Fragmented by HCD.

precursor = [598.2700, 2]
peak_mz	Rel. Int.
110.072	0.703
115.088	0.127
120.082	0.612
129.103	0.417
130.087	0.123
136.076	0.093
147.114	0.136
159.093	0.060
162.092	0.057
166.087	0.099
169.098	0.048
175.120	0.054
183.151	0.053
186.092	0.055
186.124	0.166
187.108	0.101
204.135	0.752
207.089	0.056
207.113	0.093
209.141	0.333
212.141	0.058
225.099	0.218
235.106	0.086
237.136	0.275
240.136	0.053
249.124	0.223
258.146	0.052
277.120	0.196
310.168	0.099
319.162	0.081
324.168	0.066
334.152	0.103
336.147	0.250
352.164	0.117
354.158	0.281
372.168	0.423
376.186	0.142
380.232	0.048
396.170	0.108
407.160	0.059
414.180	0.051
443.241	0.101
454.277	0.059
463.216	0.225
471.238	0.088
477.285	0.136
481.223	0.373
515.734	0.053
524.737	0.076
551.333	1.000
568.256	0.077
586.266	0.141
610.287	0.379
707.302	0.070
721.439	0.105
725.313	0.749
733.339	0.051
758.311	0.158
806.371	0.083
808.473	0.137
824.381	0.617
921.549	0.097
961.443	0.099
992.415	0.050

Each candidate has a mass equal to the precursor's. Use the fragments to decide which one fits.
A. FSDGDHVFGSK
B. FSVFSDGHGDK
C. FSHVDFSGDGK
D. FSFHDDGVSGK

C
A count of matched b and y ions gives 7 for A, 6 for B, 17 for C and 7 for D.

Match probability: 90%
Assigned peaks:
mz,ion
110.072,imm H
120.082,imm F
129.103,y1-H2O
130.087,y1-NH3
147.114,y1
186.124,y2-H2O
187.108,y2-NH3
204.135,y2
207.089,int. SH-H2O
207.113,a2
209.141,int. HV-CO
225.099,int. SH
235.106,b2
237.136,int. HV
319.162,y3
324.168,int. SHV
352.164,int. HVD
354.158,b3-H2O
372.168,b3
376.186,y4
407.160,int. DFSG
443.241,a4
463.216,y5
471.238,b4
481.223,y9(2+)
515.734,y10-H2O(2+)
524.737,y10(2+)
568.256,b5-H2O
586.266,b5
610.287,y6
707.302,y7-H2O
725.313,y7
733.339,b6
806.371,y8-H2O
824.381,y8
961.443,y9
992.415,b9